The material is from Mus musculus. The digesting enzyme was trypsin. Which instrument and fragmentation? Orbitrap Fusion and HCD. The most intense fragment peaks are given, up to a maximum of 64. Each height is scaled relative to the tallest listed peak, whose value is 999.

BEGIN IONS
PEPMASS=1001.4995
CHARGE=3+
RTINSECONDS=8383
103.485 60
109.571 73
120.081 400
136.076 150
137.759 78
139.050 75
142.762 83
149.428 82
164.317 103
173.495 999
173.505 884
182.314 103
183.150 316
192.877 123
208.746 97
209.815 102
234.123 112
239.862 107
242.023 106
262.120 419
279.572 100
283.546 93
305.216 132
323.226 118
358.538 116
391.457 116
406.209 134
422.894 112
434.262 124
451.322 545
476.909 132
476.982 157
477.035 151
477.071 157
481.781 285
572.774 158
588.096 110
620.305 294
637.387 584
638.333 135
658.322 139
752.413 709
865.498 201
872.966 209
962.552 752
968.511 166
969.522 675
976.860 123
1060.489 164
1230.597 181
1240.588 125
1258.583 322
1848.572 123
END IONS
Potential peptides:
  FNIDGNNERPTPPPNVDYPLDGEK[TMTpro] [90%]
Modified residues: a TMTpro tag on K24
Calculated monoisotopic mass: 3001.4742 Da
Precursor mass error: +0.8 ppm
From protein: Actin-related protein 10 (Actr10, Q9QZB7)
Protein positions: 231-254
Measured neutral mass: 3001.477 Da
Residues whose order the peaks leave open: F1-N2, I3-R9, P10-T11, P12-Y18, G22-E23
Annotated peaks: 120.081 -> imm(F), 136.076 -> imm(Y), 234.123 -> a2, 262.120 -> b2, 305.216 -> intact tag, 406.209 -> internal PPPN, 451.322 -> y1, 481.781 -> y6^2, 620.305 -> internal PPPNVD, 637.387 -> y3, 752.413 -> y4, 865.498 -> y5, 872.966 -> y13^2, 962.552 -> y6, 1060.489 -> b9, 1230.597 -> a11, 1258.583 -> b11